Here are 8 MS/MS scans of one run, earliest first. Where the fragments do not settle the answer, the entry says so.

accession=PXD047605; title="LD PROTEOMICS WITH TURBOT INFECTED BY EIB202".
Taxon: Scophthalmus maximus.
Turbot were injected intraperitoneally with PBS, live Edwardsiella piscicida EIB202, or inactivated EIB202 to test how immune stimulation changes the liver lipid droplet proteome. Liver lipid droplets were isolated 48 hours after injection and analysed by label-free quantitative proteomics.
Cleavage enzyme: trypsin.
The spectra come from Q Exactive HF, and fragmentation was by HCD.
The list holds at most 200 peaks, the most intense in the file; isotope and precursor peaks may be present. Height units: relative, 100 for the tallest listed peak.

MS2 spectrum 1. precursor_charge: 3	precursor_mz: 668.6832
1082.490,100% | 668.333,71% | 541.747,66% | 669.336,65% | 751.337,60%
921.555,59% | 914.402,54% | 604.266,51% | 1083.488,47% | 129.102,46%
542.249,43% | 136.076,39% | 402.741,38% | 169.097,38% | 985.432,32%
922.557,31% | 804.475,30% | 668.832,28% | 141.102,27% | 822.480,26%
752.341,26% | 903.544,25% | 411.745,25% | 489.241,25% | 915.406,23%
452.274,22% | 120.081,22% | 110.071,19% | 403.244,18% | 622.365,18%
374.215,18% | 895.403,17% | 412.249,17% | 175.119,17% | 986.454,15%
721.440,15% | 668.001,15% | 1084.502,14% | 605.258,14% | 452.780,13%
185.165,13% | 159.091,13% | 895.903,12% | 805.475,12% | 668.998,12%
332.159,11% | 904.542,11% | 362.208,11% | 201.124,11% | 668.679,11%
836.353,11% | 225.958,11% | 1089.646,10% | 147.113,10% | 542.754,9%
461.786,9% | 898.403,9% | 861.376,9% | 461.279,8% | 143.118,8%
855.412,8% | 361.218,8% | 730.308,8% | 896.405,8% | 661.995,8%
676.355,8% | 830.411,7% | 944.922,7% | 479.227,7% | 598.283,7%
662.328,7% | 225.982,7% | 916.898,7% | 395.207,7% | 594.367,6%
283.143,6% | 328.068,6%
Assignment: KVSHAVVTVPAYFN(deam)DAQR selected as M+1
Estimated confidence: 85%
Backbone bonds with an ion: 11 of 17 | Observed mass: 2003.028 Da (M+1 peak) | Order not fixed by the main ion series: K1-V6, A16-Q17
Peak identities:
- imm. H, 110.071
- imm. F, 120.081
- imm. Y, 136.076
- internal PA-CO, 141.102
- internal PA, 169.097
- y1, 175.119
- internal VT, 201.124
- internal PAY, 332.159
- b7^2, 361.218
- y3, 374.215
- internal VSHA, 395.207
- b8-H2O^2, 402.741
- b8-H2O^2+i, 403.244
- b8^2, 411.745
- b8^2+i, 412.249
- b9-H2O^2, 452.274
- b9-H2O^2+i, 452.780
- b9^2, 461.279
- internal PAYF, 479.227
- y4, 489.241
- y9^2, 541.747
- y9^2+i, 542.249
- y9^2+2i, 542.754
- y5, 604.266
- b6, 622.365
- b7, 721.440
- y6, 751.337
- y6+i, 752.341
- b8-H2O, 804.475
- b8-H2O+i, 805.475
- b8, 822.480
- b9-H2O, 903.544
- b9-H2O+i, 904.542
- y7, 914.402
- y7+i, 915.406
- b9, 921.555
- b9+i, 922.557
- y8, 985.432
- y9, 1082.490
- y9+i, 1083.488
- b11, 1089.646

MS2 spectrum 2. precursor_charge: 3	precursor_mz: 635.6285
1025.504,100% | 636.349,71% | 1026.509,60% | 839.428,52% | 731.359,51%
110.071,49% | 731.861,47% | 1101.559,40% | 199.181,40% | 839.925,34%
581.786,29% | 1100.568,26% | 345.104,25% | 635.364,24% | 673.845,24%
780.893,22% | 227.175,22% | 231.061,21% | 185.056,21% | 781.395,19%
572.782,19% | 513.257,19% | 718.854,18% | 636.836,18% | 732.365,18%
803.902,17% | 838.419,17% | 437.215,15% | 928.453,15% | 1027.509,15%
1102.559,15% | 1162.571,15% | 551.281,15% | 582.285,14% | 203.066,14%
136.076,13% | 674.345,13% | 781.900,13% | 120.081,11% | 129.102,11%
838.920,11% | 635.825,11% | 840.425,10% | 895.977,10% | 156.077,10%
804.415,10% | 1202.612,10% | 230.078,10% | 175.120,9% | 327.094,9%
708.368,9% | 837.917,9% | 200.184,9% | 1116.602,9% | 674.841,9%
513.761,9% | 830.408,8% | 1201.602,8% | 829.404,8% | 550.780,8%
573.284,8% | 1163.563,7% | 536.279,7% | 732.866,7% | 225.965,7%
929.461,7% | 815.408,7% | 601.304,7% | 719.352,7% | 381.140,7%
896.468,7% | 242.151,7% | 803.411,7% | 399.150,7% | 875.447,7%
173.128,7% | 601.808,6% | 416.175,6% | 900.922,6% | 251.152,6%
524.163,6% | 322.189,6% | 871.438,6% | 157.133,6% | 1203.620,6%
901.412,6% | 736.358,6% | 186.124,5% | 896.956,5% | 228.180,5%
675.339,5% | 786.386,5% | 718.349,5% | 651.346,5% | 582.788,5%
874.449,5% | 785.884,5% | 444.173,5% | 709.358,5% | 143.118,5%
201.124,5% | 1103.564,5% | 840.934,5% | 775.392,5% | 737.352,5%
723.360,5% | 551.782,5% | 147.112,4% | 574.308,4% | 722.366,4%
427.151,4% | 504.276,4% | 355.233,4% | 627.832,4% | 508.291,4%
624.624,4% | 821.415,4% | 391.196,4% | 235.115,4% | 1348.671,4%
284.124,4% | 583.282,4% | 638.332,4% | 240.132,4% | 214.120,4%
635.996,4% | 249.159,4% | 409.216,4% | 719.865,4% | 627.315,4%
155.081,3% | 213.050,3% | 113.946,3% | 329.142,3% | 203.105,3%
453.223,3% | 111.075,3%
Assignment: DN(deam)NVDAIHPGYGFLSER
Estimated confidence: 80%
Not ruled out: DNN(deam)VDAIHPGYGFLSER (15%)
The peaks do not settle the modification site.
Observed mass: 1903.864 Da
Peak identities (top candidate):
- imm. H, 110.071
- imm. H+i, 111.075
- imm. F, 120.081
- imm. Y, 136.076
- internal PG, 155.081
- internal LS-CO, 173.128
- y1, 175.120
- internal NV-CO, 186.124
- internal LS, 201.124
- a2, 203.066
- b2-H2O, 213.050
- internal NV, 214.120
- internal N(deam)N, 230.078
- b2, 231.061
- internal IH, 251.152
- internal AIH, 322.189
- b3-H2O, 327.094
- b3, 345.104
- y3, 391.196
- a4, 416.175
- b4-NH3, 427.151
- internal DAIH, 437.215
- b4, 444.173
- y4, 504.276
- y9^2, 513.257
- y9^2+i, 513.761
- y10-H2O^2, 572.782
- y10-H2O^2+i, 573.284
- y10^2, 581.786
- y10^2+i, 582.285
- y10^2+2i, 582.788
- y11^2, 638.332
- y5, 651.346
- y12^2, 673.845
- y12^2+i, 674.345
- y12^2+2i, 674.841
- y12^2+3i, 675.339
- y6, 708.368
- y13^2, 731.359
- y13^2+i, 731.861
- y13^2+2i, 732.365
- y13^2+3i, 732.866
- y14^2, 780.893
- y14^2+i, 781.395
- y14^2+2i, 781.900
- y15-NH3^2, 829.404
- y15^2, 837.917
- y15^2+i, 838.419
- y15^2+2i, 838.920
- y7, 871.438
- y8, 928.453
- y8+i, 929.461
- y9, 1025.504
- y9+i, 1026.509
- y9+2i, 1027.509
- y10, 1162.571

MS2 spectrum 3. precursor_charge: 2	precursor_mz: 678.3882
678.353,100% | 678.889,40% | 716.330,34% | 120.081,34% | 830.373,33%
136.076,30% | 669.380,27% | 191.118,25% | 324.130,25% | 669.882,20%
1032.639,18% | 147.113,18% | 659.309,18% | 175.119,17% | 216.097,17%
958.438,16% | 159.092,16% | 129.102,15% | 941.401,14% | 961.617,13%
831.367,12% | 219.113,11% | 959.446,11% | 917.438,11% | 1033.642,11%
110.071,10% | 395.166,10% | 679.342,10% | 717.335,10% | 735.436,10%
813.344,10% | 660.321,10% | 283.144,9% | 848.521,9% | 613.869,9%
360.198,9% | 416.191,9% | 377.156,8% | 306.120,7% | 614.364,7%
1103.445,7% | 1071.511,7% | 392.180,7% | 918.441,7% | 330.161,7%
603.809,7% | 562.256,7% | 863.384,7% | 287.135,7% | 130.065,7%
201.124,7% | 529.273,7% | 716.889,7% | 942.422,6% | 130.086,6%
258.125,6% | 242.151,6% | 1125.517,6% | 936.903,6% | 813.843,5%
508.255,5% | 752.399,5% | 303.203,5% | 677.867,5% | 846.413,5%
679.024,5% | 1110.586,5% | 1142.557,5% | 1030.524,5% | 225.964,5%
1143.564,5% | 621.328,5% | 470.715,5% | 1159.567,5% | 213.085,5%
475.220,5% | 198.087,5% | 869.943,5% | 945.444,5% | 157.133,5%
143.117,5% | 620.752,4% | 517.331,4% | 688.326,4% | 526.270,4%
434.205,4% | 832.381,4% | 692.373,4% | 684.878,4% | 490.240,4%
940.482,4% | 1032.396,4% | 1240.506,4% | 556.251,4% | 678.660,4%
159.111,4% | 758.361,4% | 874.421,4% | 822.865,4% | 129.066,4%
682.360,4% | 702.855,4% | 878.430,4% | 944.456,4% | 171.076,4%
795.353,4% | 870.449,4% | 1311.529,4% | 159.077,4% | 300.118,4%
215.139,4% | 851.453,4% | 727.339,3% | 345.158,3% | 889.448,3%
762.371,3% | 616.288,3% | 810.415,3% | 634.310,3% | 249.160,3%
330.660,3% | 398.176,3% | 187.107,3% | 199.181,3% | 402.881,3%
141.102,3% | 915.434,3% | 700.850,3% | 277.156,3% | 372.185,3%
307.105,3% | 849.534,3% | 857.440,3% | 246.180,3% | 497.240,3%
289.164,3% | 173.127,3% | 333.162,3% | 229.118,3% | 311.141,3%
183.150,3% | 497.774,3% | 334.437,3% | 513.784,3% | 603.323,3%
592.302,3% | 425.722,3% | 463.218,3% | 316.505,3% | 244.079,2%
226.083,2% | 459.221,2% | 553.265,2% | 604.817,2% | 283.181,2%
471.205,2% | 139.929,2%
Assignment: EH(cam)ALLAFTLGVK
Estimated confidence: 70%
Observed mass: 1354.762 Da
Peak identities:
- imm. H, 110.071
- imm. F, 120.081
- y1-H2O, 129.102
- y1-NH3, 130.086
- y1, 147.113
- y2, 246.180
- y3, 303.203
- b2-H2O, 306.120
- b2, 324.130
- b3-H2O, 377.156
- b3, 395.166
- b4-H2O, 490.240
- b4, 508.255
- y5, 517.331
- b5-H2O, 603.323
- y11^2, 613.869
- b5, 621.328
- precursor-H2O^2, 669.380
- precursor-H2O^2+i, 669.882
- b6, 692.373
- y7, 735.436
- y8, 848.521
- b8, 940.482
- y9, 961.617
- y10, 1032.639
- y10+i, 1033.642
- b10, 1110.586

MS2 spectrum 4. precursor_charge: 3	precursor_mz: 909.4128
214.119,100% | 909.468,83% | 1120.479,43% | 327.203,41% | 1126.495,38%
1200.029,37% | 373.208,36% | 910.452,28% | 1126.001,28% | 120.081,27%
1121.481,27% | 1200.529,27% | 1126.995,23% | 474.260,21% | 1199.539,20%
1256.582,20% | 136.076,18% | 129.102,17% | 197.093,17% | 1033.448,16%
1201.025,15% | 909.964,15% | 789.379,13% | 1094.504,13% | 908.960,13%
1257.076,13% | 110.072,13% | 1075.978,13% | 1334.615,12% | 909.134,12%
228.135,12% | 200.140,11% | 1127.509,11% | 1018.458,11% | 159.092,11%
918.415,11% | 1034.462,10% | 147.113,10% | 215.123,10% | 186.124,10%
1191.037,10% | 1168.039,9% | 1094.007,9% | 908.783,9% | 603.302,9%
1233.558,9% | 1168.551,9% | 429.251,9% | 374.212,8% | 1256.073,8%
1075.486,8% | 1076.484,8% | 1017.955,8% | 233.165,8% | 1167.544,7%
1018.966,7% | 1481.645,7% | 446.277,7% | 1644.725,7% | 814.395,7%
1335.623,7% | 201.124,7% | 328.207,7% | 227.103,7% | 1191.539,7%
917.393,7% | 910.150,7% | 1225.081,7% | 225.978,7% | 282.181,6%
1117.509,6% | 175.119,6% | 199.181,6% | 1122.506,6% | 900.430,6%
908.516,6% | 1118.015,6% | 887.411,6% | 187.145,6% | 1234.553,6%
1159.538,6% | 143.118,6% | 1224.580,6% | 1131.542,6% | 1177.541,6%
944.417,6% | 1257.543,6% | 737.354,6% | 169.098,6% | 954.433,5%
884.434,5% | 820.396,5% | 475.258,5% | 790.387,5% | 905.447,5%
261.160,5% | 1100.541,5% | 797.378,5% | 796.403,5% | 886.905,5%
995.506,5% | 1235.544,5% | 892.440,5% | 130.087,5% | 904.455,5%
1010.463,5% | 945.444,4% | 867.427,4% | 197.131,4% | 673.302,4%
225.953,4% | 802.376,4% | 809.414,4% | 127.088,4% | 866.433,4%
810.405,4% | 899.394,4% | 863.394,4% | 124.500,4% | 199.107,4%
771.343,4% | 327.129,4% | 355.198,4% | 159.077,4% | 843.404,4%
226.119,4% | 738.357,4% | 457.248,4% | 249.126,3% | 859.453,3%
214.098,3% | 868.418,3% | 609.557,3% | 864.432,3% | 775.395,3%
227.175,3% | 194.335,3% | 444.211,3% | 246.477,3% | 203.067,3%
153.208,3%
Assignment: VNLFTDFDKYM(ox)TISDEWETPEK selected as M+2
Estimated confidence: 90%
Backbone bonds with an ion: 18 of 21 | Observed mass: 2725.217 Da (M+2 peak) | Order not fixed by the main ion series: V1-N2, F4-T5, P20-E21
Peak identities:
- imm. F, 120.081
- y1-H2O, 129.102
- y1-NH3, 130.087
- imm. Y, 136.076
- y1, 147.113
- imm. W, 159.092
- a2, 186.124
- b2-NH3, 197.093
- internal TP, 199.107
- internal NL-CO, 200.140
- internal IS, 201.124
- internal SD, 203.067
- b2, 214.119
- b2+i, 215.123
- internal PE, 227.103
- internal NL, 228.135
- internal LF-CO, 233.165
- internal FT, 249.126
- internal LF, 261.160
- b3, 327.203
- b3+i, 328.207
- y3-H2O, 355.198
- y3, 373.208
- y3+i, 374.212
- b4-NH3, 457.248
- y4, 474.260
- y5, 603.302
- b12-H2O^2, 737.354
- y6, 789.379
- y6+i, 790.387
- b7-NH3, 820.396
- y14^2, 886.905
- y14^2+i, 887.411
- y7, 918.415
- y15^2, 944.417
- y16^2, 1017.955
- y16^2+i, 1018.458
- y16^2+2i, 1018.966
- y8, 1033.448
- y17^2, 1075.486
- y17^2+i, 1075.978
- y17^2+2i, 1076.484
- y9, 1120.479
- y9+i, 1121.481
- b18^2, 1126.001
- b18^2+i, 1126.495
- b18^2+2i, 1126.995
- y19^2, 1199.539
- y10, 1233.558
- y10+i, 1234.553
- y20^2, 1256.073
- y20^2+i, 1256.582
- y20^2+2i, 1257.076
- y11, 1334.615
- y11+i, 1335.623
- y12, 1481.645
- y13, 1644.725

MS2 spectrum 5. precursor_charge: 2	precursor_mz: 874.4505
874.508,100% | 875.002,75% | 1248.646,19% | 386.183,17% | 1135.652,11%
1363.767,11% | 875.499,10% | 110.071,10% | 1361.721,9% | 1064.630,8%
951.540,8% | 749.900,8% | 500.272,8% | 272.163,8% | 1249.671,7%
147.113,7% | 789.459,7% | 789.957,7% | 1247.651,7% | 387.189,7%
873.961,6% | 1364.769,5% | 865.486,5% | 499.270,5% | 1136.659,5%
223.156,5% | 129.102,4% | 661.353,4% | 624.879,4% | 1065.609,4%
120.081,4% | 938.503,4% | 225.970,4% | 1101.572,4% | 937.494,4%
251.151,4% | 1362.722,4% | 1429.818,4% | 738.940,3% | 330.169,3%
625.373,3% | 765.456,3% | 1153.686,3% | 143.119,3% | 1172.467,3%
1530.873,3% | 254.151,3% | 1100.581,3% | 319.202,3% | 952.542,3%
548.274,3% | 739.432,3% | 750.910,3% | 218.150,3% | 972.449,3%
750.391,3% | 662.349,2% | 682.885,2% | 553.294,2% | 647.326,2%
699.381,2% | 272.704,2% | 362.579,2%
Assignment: TFHIFYYLLTGAGDK selected as M+2
Estimated confidence: 99%
Backbone bonds with an ion: 8 of 14 | Observed mass: 1746.886 Da (M+2 peak) | Order not fixed by the main ion series: T1-H3, T10-D14
Peak identities:
- imm. H, 110.071
- imm. F, 120.081
- y1-H2O, 129.102
- y1, 147.113
- internal LTG-H2O, 254.151
- internal LTG, 272.163
- b3, 386.183
- b3+i, 387.189
- b4, 499.270
- b4+i, 500.272
- y6, 548.274
- y7, 661.353
- y9, 937.494
- y9+i, 938.503
- b7, 972.449
- y10, 1100.581
- y11, 1247.651
- y11+i, 1248.646

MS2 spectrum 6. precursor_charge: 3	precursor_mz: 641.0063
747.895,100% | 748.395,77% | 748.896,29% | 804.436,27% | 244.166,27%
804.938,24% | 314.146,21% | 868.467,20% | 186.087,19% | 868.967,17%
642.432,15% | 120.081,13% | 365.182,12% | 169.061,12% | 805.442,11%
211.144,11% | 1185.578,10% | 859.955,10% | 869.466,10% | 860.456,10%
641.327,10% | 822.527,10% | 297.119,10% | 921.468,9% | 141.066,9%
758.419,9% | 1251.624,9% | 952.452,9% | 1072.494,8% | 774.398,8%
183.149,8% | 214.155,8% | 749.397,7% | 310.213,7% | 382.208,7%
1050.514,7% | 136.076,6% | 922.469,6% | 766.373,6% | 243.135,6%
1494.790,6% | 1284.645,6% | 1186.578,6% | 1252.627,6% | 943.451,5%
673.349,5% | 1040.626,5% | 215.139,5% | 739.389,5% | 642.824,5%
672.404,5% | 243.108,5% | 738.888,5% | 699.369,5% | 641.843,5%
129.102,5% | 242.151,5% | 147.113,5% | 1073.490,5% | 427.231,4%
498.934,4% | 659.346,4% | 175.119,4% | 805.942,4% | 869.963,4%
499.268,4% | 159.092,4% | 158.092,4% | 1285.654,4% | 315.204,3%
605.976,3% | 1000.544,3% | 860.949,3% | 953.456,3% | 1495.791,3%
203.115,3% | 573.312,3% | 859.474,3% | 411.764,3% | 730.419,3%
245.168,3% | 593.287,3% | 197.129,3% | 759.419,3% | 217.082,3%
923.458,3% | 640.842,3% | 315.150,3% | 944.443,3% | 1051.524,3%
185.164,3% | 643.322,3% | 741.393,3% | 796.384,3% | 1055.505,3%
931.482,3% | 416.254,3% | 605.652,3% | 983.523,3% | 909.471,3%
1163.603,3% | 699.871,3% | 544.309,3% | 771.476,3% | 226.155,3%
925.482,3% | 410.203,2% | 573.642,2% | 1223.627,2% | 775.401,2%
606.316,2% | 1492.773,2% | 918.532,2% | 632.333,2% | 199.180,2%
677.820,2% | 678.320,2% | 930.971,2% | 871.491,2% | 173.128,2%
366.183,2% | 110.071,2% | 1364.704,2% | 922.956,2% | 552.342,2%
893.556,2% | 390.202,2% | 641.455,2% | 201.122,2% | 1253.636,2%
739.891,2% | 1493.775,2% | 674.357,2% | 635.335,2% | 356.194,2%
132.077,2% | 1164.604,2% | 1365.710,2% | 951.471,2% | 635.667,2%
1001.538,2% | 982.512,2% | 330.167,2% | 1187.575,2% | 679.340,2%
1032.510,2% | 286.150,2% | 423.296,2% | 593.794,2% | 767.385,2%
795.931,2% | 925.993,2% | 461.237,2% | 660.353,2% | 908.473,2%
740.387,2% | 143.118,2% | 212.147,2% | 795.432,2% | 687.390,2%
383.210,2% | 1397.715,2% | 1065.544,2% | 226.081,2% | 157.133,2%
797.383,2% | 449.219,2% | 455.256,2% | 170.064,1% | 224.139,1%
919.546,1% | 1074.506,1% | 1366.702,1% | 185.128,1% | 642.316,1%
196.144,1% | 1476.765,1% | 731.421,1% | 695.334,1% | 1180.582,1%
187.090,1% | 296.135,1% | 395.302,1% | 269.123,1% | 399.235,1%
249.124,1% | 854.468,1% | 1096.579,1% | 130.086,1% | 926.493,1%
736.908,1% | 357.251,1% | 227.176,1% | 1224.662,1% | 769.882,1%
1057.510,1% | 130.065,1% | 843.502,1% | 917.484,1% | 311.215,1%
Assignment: ANQLPLVIEFTEQTAPK, carrying a sodium ion in place of a proton (+21.982 Da) at an undetermined site
Estimated confidence: 90%
Observed mass: 1919.997 Da
Peak identities:
- imm. F, 120.081
- y1-H2O, 129.102
- y1-NH3, 130.086
- y1, 147.113
- a2, 158.092
- b2-NH3, 169.061
- b2-NH3+i, 170.064
- internal LP-CO, 183.149
- b2, 186.087
- b2+i, 187.090
- internal LP, 211.144
- internal LP+i, 212.147
- internal QL-CO, 214.155
- y2-H2O, 226.155
- internal QL, 242.151
- internal NQ, 243.108
- y2, 244.166
- y2+i, 245.168
- internal FT, 249.124
- a3, 286.150
- b3-H2O, 296.135
- b3-NH3, 297.119
- internal PLV, 310.213
- internal PLV+i, 311.215
- b3, 314.146
- b3+i, 315.150
- y3, 315.204
- internal NQL, 356.194
- a4, 399.235
- b4-NH3, 410.203
- y4, 416.254
- internal LPLV, 423.296
- b4, 427.231
- y8^2, 461.237
- y5, 544.309
- y10^2, 593.287
- y10^2+i, 593.794
- precursor-NH3^3, 635.335
- precursor-NH3^3+i, 635.667
- y11^2, 642.824
- y11^2+i, 643.322
- y6, 673.349
- y6+i, 674.357
- y12^2, 699.369
- y12^2+i, 699.871
- y13-H2O^2, 738.888
- y13-H2O^2+i, 739.389
- y13-H2O^2+2i, 739.891
- y13-H2O^2+3i, 740.387
- y13^2, 747.895
- y13^2+i, 748.395
- y13^2+2i, 748.896
- y13^2+3i, 749.397
- y7, 774.398
- y7+i, 775.401
- y14-H2O^2, 795.432
- y14-H2O^2+i, 795.931
- y14^2, 804.436
- y14^2+i, 804.938
- y14^2+2i, 805.442
- y14^2+3i, 805.942
- y15-NH3^2, 859.955
- y15-NH3^2+i, 860.456
- y15^2, 868.467
- y15^2+i, 868.967
- y15^2+2i, 869.466
- y15^2+3i, 869.963
- y8, 921.468
- y8+i, 922.469
- y16^2, 925.482
- b9-NH3, 983.523
- b9, 1000.544
- b9+i, 1001.538
- y9, 1072.494
- y9+i, 1073.490
- y10, 1185.578
- y10+i, 1186.578
- y10+2i, 1187.575
- y11, 1284.645
- y11+i, 1285.654
- y13-H2O, 1476.765
- y13, 1494.790
- y13+i, 1495.791

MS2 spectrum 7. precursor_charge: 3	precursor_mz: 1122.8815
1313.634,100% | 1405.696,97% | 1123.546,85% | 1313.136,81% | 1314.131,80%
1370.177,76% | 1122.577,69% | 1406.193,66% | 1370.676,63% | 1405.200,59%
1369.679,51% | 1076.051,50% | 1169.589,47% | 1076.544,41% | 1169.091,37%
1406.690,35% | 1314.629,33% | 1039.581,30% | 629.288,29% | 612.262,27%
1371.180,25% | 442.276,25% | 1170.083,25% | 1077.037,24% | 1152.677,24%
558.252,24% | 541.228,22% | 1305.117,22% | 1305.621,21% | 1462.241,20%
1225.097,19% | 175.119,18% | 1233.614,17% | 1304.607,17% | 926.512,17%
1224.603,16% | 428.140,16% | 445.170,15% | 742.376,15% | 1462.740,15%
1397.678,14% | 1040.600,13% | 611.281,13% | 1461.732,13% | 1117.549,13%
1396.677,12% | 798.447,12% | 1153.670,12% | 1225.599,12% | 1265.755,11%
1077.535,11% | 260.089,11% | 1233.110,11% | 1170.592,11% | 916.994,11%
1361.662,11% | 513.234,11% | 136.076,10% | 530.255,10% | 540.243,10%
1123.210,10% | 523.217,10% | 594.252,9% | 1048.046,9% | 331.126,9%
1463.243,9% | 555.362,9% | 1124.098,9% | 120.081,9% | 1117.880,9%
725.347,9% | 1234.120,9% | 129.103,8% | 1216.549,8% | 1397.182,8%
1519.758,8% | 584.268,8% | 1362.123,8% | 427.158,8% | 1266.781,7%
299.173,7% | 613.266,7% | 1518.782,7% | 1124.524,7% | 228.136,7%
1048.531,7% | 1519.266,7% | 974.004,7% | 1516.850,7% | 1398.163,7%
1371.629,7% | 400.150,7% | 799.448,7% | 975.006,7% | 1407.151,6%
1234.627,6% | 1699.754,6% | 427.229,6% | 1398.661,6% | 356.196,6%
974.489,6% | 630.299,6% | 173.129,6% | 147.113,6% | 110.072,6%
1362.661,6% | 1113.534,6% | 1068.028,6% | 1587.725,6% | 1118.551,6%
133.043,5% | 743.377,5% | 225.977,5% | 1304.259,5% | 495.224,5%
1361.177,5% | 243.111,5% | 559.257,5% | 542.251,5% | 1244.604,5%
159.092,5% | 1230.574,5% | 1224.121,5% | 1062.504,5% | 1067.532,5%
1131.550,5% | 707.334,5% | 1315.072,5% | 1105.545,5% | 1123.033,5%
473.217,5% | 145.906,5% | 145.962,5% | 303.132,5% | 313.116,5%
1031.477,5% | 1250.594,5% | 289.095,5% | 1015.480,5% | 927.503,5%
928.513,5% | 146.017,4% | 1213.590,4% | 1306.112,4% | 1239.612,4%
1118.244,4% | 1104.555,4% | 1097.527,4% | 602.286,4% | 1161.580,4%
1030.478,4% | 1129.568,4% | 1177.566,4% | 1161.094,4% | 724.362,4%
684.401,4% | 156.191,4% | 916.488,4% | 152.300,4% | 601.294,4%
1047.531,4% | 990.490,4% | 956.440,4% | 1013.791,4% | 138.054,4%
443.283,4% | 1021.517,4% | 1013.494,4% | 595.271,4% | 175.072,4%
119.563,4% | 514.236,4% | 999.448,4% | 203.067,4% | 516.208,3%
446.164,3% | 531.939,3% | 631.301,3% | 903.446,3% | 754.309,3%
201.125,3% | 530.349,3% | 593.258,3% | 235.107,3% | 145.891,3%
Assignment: SN(deam)GANLAIC(cam)QWGFDDEANHLLLQNELPAVR
Estimated confidence: 95%
Backbone bonds with an ion: 23 of 29 | Observed mass: 3365.623 Da | Order not fixed by the main ion series: S1-N2, D15-A17, N18-H19, P27-V29
Peak identities:
- imm. H, 110.072
- imm. F, 120.081
- imm. C(cam), 133.043
- imm. W, 159.092
- a2, 175.072
- y1, 175.119
- b2, 203.067
- internal NL, 228.136
- internal QN, 243.111
- b3, 260.089
- internal C(cam)Q, 289.095
- internal ANL, 299.173
- a4, 303.132
- b4-H2O, 313.116
- b4, 331.126
- internal LQN, 356.196
- b5-H2O, 427.158
- b5-NH3, 428.140
- y4, 442.276
- y4+i, 443.283
- b5, 445.170
- internal AIC(cam)Q, 473.217
- a6, 530.255
- b6-H2O, 540.243
- b6-NH3, 541.228
- y5, 555.362
- b6, 558.252
- b6+i, 559.257
- a7, 601.294
- b7-H2O, 611.281
- b7-NH3, 612.262
- b7-NH3+i, 613.266
- b7, 629.288
- y6, 684.401
- b8-H2O, 724.362
- b8-NH3, 725.347
- b8, 742.376
- b8+i, 743.377
- y7, 798.447
- y7+i, 799.448
- y16^2, 916.488
- y8, 926.512
- y17^2, 974.004
- b10, 1030.478
- b10+i, 1031.477
- y9, 1039.581
- y18^2, 1047.531
- y19-NH3^2, 1067.532
- y19-NH3^2+i, 1068.028
- y19^2, 1076.051
- y19^2+i, 1076.544
- y19^2+2i, 1077.037
- y19^2+3i, 1077.535
- y10, 1152.677
- y10+i, 1153.670
- y20^2, 1169.091
- y20^2+i, 1169.589
- y20^2+2i, 1170.083
- y20^2+3i, 1170.592
- b11, 1216.549
- y21-H2O^2, 1224.121
- y21-NH3^2, 1224.603
- y21-NH3^2+i, 1225.097
- y21-NH3^2+2i, 1225.599
- y21^2, 1233.110
- y21^2+i, 1233.614
- y21^2+2i, 1234.120
- y21^2+3i, 1234.627
- y11, 1265.755
- y22-NH3^2, 1304.607
- y22-NH3^2+i, 1305.117
- y22-NH3^2+2i, 1305.621
- y22-NH3^2+3i, 1306.112
- y22^2, 1313.136
- y22^2+i, 1313.634
- y22^2+2i, 1314.131
- y22^2+3i, 1314.629
- y23-NH3^2, 1361.177
- y23^2, 1369.679
- y23^2+i, 1370.177
- y23^2+2i, 1370.676
- y23^2+3i, 1371.180
- y24-NH3^2, 1396.677
- y24-NH3^2+i, 1397.182
- y24-NH3^2+2i, 1397.678
- y24^2, 1405.200
- y24^2+i, 1405.696
- y24^2+2i, 1406.193
- y24^2+3i, 1406.690
- y25^2, 1461.732
- y25^2+i, 1462.241
- y25^2+2i, 1462.740
- y25^2+3i, 1463.243
- y13, 1516.850

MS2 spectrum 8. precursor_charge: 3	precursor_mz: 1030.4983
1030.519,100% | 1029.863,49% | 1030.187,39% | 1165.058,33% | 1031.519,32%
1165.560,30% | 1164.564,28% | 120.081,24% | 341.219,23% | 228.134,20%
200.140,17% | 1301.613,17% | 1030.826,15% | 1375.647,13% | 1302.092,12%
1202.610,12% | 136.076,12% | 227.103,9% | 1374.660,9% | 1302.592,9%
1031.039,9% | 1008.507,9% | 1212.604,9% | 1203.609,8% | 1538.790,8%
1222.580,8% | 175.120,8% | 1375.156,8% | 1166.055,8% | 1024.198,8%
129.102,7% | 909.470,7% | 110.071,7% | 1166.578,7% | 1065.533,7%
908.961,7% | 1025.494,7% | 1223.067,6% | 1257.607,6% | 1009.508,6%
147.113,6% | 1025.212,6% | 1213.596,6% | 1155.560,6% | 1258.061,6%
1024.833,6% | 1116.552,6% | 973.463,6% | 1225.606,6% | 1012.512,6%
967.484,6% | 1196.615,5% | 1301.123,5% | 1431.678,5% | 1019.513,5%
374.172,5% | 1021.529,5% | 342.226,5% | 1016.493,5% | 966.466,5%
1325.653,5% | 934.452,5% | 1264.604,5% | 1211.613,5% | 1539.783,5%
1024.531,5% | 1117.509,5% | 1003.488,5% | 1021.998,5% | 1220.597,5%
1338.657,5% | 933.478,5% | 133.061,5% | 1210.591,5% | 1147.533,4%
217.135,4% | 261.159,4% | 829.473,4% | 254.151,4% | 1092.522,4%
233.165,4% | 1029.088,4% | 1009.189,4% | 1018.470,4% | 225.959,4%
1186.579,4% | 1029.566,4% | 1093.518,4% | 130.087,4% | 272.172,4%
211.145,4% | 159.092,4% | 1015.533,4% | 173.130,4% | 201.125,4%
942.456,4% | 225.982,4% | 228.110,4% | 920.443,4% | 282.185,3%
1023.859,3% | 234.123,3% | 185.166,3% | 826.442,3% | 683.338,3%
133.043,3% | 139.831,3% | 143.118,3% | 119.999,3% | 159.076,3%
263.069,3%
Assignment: NLLFSADPSMSNC(cam)IGGVIFFHETLYQK selected as M+1
Estimated confidence: 50%
Not ruled out: NLLFSADPSMSN(deam)C(cam)IGGVIFFHETLYQK (10%)
Either deamidation, or the instrument picked a heavier isotope.
Observed mass: 3088.473 Da (M+1 peak)
Peak identities (top candidate):
- imm. H, 110.071
- imm. F, 120.081
- y1-H2O, 129.102
- y1-NH3, 130.087
- imm. C(cam), 133.043
- imm. Y, 136.076
- y1, 147.113
- a2, 200.140
- b2, 228.134
- b3, 341.219
- b3+i, 342.226
- y14^2, 826.442
- y8, 1065.533
- y20-H2O^2, 1155.560
- y20^2, 1164.564
- y20^2+i, 1165.058
- y20^2+2i, 1165.560
- y20^2+3i, 1166.055
- y9, 1212.604
- y22^2, 1257.607
- y23^2, 1301.123
- y24^2, 1374.660
- y24^2+i, 1375.156
- y24^2+2i, 1375.647
- y13, 1538.790
- y13+i, 1539.783